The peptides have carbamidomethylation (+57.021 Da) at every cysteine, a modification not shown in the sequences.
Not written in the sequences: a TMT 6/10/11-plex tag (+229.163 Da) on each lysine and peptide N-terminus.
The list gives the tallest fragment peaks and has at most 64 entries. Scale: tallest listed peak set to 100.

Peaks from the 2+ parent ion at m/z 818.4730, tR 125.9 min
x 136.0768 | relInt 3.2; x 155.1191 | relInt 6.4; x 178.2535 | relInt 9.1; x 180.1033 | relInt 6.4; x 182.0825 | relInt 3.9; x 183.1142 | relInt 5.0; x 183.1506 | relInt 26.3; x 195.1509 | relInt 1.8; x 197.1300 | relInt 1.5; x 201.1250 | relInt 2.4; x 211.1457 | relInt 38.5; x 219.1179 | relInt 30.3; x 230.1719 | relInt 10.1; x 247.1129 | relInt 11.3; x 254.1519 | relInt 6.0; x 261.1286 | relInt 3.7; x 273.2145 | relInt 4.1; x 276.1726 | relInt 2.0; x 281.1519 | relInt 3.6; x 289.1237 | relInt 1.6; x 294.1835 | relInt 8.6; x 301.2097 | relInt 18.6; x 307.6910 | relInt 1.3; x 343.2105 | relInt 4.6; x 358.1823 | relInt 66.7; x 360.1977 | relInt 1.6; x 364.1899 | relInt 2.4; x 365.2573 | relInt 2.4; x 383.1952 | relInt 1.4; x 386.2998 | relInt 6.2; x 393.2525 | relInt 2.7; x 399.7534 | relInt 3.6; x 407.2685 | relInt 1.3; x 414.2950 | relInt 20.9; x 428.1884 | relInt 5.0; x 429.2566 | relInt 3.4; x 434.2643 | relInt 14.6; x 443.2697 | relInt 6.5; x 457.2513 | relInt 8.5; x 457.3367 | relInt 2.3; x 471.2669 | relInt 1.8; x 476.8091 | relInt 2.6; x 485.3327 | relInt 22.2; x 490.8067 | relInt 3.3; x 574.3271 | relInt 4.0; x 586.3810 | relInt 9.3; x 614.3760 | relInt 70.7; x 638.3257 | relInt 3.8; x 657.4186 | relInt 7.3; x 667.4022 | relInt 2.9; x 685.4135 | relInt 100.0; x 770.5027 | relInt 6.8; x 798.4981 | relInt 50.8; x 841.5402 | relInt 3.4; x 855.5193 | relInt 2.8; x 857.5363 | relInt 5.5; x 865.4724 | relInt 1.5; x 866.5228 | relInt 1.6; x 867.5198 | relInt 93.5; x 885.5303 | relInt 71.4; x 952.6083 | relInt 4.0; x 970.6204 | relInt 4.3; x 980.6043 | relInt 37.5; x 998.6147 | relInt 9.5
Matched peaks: y1 = 182.0825; y2 = 281.1519; y3 = 428.1884; y5 = 638.3257; b1 = 301.2097; b2 = 414.2950; b3 = 485.3327; b4 = 614.3760; b5 = 685.4135; b6 = 798.4981; b7 = 885.5303; b8 = 998.6147; y3-64 = 364.1899; y5-64 = 574.3271; b5-18 = 667.4022; b7-18 = 867.5198; b8-18 = 980.6043; a1 = 273.2145; a2 = 386.2998; a3 = 457.3367; a4 = 586.3810; a5 = 657.4186; a6 = 770.5027; a7 = 857.5363; a8 = 970.6204; int. IS-18 = 183.1142; int. LP-28 = 183.1506; int. IS = 201.1250; int. LP = 211.1457; int. M(+15.99)V-28 = 219.1179; int. M(+15.99)V = 247.1129; int. LM(+15.99) = 261.1286; int. PLM(+15.99) = 358.1823; int. LM(+15.99)V = 360.1977; int. PLM(+15.99)V = 457.2513; int. LPLM(+15.99) = 471.2669; Imm-Y = 136.0768; whole tag = 230.1719
Proposed sequence: AIAEAISLPLM(+15.99)VY, probability 0.99
Modifications: oxidation on M11
Calculated mass: 1634.9156 Da
Intensity explained: 88%
Bonds covered: 11 of 12
Species: Desulfitobacterium hafniense
Measured neutral mass: 1634.931 Da
Residues the ladder does not order: P9-L10

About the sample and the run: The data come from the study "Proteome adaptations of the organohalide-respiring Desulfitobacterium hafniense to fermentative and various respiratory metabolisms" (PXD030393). The biological material was derived from Desulfitobacterium hafniense DCB-2. Peptides were produced with trypsin as the protease. Fragmentation: HCD; instrument: Orbitrap Fusion Lumos.